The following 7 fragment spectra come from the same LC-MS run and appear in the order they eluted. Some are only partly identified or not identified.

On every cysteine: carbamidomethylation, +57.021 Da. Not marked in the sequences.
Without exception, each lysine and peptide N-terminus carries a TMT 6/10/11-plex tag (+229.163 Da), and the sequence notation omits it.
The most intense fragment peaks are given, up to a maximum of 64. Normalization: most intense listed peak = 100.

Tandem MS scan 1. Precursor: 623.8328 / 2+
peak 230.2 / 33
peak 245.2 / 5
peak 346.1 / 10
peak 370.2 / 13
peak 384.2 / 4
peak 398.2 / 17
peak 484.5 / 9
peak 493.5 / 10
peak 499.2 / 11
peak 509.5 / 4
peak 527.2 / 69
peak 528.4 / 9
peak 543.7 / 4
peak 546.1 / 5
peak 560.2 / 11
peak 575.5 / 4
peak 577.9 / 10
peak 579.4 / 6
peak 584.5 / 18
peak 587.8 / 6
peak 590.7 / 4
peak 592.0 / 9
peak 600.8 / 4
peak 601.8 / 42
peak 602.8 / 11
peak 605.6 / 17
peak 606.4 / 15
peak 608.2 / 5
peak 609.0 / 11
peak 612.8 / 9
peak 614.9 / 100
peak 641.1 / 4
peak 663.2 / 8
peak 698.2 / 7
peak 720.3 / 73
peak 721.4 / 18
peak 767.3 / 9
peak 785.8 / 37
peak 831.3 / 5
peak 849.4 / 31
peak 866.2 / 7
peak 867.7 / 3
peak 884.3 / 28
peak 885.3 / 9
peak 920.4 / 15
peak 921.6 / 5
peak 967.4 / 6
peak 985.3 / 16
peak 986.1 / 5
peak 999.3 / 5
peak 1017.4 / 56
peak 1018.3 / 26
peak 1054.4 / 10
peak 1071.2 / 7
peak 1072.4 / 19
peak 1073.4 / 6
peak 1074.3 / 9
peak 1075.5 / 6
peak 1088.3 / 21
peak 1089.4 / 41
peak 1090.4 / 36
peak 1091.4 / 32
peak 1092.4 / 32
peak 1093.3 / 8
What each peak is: y3-NH3+ at 346.1; a2+ at 370.2; b2+ at 398.2; a3+ at 499.2; b3+ at 527.2; b3+ iso1 at 528.4; prec-H2O++ at 614.9; b5+ at 641.1; y7+ at 663.2; b6+ at 698.2; y8+ at 720.3; y8+ iso1 at 721.4; b7-H2O+ at 767.3; y9-H2O+ at 831.3; y9+ at 849.4; b8+ at 884.3; b8+ iso1 at 885.3; y10+ at 920.4; b9-H2O+ at 967.4; b9+ at 985.3; b9+ iso1 at 986.1; b10-H2O+ at 1054.4; b10+ at 1072.4; b10+ iso1 at 1073.4
Match: PAEGGGSVTSR [high, 99%]
Modifications: only the fixed ones
Error: -0.5 ppm
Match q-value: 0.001

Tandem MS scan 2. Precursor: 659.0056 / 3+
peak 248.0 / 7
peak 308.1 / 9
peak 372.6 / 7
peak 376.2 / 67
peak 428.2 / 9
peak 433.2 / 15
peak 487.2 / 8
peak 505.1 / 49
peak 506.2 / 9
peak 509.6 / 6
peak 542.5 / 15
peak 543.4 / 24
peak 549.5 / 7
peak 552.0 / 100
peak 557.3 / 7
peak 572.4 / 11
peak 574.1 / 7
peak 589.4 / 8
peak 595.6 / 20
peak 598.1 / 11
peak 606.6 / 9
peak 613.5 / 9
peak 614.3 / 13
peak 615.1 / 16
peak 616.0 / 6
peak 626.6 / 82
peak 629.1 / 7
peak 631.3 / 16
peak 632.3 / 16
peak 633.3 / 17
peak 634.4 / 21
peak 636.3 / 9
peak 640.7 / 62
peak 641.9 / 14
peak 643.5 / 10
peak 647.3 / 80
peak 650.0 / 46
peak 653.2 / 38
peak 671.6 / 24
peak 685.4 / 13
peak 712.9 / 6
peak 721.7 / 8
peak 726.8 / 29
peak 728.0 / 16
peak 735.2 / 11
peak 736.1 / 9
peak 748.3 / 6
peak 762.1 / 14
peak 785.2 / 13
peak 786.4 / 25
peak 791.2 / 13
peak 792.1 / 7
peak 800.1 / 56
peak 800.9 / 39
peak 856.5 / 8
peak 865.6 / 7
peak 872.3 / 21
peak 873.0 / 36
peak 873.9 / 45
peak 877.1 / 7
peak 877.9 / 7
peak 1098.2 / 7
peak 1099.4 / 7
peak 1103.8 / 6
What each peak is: y1+ at 376.2; b2+ at 428.2; y2-H2O+ at 487.2; y2+ at 505.1; y2+ iso1 at 506.2; y7++ at 552.0; y8++ at 595.6; y3+ at 633.3; prec-H2O+++ at 653.2; b11-H2O++ at 726.8; y4+ at 762.1; b5+ at 786.4; b12++ at 800.1
Match: PTTQQ[Deamidated]SPQDEQEK [low, 45%]; alternatively PTTQ[Deamidated]QSPQDEQEK [very low, 35%]; alternatively PTTQQSPQ[Deamidated]DEQEK [very low, 15%]
Too few site-determining ions to place the modification firmly.

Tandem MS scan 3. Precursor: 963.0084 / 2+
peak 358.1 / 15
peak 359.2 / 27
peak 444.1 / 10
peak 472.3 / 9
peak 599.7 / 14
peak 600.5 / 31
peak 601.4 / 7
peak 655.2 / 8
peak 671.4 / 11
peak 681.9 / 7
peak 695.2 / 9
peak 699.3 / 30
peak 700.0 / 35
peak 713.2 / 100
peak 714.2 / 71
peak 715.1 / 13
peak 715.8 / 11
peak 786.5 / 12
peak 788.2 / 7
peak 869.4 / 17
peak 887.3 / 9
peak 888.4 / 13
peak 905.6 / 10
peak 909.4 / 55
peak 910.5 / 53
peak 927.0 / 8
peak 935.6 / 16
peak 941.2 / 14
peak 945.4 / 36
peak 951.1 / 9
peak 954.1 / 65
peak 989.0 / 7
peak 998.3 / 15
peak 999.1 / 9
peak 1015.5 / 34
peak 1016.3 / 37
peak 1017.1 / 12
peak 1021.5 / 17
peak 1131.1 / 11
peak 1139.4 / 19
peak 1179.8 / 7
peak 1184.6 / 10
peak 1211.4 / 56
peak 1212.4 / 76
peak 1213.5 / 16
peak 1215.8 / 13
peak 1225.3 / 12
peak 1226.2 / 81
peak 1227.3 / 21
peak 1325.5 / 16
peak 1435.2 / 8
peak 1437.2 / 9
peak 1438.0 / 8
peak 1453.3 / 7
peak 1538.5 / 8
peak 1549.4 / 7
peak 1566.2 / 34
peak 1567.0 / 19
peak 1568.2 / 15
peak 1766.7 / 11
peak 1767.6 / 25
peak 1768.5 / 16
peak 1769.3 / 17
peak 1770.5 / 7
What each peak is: b1+ at 358.1; y3+ at 359.2; a2+ at 444.1; b2+ at 472.3; a4+ at 671.4; y6-H2O+ at 695.2; b4+ at 699.3; y6+ at 713.2; b5+ at 786.5; b6-H2O+ at 869.4; b6+ at 887.3; y8+ at 909.4; prec-H2O++ at 954.1; b7-H2O+ at 998.3; b7+ at 1016.3; y10+ at 1139.4; a9+ at 1184.6; b9+ at 1212.4; b9+ iso1 at 1213.5; y11+ at 1226.2; y11+ iso1 at 1227.3; y12+ at 1325.5
Match: QNQVSTQ[Deamidated]PVPQEPSR [medium, 80%]; alternatively QNQVSTQPVPQEPSR with an M+1 precursor [very low, 5%]
A deamidated peptide is hard to tell from a heavier isotope of the unmodified one.

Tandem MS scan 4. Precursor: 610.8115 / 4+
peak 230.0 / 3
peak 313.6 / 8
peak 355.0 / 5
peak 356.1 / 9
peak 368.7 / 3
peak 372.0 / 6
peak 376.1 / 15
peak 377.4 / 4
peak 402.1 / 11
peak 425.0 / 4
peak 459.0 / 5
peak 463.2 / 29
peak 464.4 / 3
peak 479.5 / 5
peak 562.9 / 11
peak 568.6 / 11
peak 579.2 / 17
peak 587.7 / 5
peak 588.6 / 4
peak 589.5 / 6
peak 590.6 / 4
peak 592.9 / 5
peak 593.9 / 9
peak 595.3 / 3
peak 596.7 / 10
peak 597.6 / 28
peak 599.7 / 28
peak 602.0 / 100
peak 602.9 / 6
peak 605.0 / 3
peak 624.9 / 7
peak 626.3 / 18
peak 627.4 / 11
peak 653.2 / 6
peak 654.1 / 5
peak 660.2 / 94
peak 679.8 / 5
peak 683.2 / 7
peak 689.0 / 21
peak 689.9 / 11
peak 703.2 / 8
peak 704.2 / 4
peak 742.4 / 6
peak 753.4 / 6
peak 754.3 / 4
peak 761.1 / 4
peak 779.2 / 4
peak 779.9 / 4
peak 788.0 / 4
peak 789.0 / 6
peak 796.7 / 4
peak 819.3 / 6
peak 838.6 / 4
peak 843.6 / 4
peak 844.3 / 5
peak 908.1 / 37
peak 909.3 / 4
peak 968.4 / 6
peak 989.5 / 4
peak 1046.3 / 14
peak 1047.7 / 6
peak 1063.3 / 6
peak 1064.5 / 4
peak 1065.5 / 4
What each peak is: y1+ at 376.1; y2+ at 463.2; y2+ iso1 at 464.4; y7++ at 568.6; b10++ at 596.7; y3+ at 626.3; y10++ at 753.4; b13++ at 779.2; b15++ at 908.1; b16++ at 989.5; b9+ at 1063.3; b9+ iso1 at 1064.5
Match: QTTGSGSSQELDHEQYSK [fairly high, 90%]
Modifications: only the fixed ones
Error: +10.2 ppm
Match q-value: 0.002

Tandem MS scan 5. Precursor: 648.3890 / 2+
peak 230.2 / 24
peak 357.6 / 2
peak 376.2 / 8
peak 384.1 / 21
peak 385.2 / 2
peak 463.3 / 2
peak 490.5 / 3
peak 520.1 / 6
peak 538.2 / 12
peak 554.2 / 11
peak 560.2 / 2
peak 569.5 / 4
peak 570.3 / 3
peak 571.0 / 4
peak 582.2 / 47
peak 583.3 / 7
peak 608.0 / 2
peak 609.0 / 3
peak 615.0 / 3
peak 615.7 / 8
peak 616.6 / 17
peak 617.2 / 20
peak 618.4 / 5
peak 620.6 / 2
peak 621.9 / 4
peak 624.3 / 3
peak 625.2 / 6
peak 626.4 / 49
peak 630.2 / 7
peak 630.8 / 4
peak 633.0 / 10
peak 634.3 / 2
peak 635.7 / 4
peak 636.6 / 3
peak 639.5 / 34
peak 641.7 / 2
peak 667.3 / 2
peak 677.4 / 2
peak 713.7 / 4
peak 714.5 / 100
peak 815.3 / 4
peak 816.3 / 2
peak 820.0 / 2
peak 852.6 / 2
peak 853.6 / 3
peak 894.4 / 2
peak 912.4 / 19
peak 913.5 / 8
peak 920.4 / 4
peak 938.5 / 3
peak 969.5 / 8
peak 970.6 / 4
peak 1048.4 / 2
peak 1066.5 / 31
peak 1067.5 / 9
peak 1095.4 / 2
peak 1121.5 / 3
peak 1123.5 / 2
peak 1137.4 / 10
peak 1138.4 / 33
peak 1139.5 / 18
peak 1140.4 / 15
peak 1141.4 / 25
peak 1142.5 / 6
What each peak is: y5++ at 357.6; y1+ at 376.2; b2+ at 384.1; b2+ iso1 at 385.2; y3+ at 520.1; b4+ at 582.2; b4+ iso1 at 583.3; y4+ at 617.2; y4+ iso1 at 618.4; prec-H2O++ at 639.5; y5+ at 714.5; y7-H2O+ at 894.4; y7+ at 912.4; y7+ iso1 at 913.5; b8+ at 920.4; y8+ at 969.5; y8+ iso1 at 970.6
Match: PGPTPPGSK [high, 99%]
Modifications: only the fixed ones
Error: -1.3 ppm
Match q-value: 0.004

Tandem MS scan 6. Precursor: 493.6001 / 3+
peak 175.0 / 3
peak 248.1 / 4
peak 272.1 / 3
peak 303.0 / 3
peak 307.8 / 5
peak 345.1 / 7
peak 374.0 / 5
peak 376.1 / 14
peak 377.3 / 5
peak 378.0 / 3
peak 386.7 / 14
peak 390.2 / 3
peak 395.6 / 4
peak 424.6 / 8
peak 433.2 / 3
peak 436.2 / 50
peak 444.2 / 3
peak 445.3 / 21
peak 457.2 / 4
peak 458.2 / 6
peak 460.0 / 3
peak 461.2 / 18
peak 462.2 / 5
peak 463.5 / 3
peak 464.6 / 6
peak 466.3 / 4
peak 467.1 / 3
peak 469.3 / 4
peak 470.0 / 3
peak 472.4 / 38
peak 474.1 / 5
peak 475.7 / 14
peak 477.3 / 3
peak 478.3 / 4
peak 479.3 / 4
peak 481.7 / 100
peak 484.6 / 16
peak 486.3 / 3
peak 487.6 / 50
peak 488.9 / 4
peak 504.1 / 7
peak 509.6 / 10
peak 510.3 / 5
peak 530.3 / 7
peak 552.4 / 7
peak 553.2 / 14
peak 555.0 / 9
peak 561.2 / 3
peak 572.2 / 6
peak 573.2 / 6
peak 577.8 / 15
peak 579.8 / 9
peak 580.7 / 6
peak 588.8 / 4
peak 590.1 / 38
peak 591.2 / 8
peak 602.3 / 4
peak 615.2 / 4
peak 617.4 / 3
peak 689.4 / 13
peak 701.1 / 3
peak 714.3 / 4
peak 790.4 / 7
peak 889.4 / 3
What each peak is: y1+ at 175.0; b5-H2O++ or y7-H2O++ at 386.7; b6-H2O++ at 436.2; y4-NH3+ at 444.2; b6++ at 445.3; y4+ at 461.2; y4+ iso1 at 462.2; prec-H2O+++ at 487.6; b7++ at 509.6; b8++ at 553.2; b9-H2O++ at 579.8; b9++ at 588.8; y5+ at 590.1; y5+ iso1 at 591.2; b3+ at 602.3; y6+ or b4+ at 689.4
Match: LMQSTVESAQR [high, 99%]
Modifications: only the fixed ones
Error: +1.6 ppm
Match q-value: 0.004
Specificity: one end was not made by the enzyme

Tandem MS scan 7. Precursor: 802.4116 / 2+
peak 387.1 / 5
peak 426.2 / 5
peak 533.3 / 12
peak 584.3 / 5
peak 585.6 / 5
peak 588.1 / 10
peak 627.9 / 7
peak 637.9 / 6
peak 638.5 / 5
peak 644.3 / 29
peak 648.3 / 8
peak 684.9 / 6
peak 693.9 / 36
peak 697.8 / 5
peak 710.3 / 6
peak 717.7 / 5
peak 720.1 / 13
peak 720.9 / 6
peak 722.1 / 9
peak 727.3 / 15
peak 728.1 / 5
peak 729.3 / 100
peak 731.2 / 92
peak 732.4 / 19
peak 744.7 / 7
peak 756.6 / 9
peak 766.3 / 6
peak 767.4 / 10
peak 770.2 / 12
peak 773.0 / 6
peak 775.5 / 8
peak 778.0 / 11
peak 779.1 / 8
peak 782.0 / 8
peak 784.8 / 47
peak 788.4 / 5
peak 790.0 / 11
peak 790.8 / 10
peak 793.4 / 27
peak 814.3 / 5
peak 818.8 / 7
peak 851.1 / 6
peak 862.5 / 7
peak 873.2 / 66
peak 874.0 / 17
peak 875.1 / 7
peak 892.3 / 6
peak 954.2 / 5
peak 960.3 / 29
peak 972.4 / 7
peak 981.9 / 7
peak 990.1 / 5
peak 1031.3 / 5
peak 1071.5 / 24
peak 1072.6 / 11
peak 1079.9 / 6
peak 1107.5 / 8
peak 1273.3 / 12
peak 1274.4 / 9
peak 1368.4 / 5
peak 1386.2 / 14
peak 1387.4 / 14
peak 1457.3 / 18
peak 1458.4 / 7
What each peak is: a2+ at 387.1; y5+ at 533.3; b5+ at 644.3; b6+ at 731.2; b6+ iso1 at 732.4; prec-H2O++ at 793.4; y9+ at 873.2; y9+ iso1 at 874.0; b9-H2O+ at 954.2; y10+ at 960.3; b9+ at 972.4; y11+ at 1031.3; b10+ at 1071.5; b10+ iso1 at 1072.6; b12+ at 1273.3; b12+ iso1 at 1274.4
Match: GQGTASPGSVSDLAQ [high, 99%]
Modifications: only the fixed ones
Error: +2.1 ppm
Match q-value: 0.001
Specificity: one end was not made by the enzyme

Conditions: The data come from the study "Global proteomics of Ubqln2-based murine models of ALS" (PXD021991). Species listed for the study: Homo sapiens and Mus musculus. The sample: material: hippocampus; tmt channels: Ubqln2 knockout and wild type littermates mixed; method: TMT10-plex SPS-MS3, Orbitrap Fusion; fraction: 7. Digestion of the proteins employed trypsin. The technique used to fragment the peptides was CID. Low-resolution MS/MS; allow 0.5 m/z on fragment masses.